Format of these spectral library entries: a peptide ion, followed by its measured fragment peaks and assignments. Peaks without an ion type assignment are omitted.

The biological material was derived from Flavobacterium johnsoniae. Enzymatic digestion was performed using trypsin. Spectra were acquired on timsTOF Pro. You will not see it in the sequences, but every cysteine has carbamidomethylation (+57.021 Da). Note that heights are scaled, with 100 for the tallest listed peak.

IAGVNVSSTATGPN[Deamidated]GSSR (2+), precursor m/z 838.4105
<peaks>
- [341.213, 29] b4+
- [526.336, 44] a6+
- [537.295, 26] b6-NH3+
- [554.330, 37] b6+
- [618.279, 100] y6+
- [668.302, 31] y14++
- [675.306, 96] y7+
- [746.354, 57] y16++
- [776.352, 64] y8+
- [781.876, 28] y17++
- [847.397, 59] y9+
- [1035.474, 28] y11+
- [1122.507, 27] y12+
</peaks>
P(correct): 85%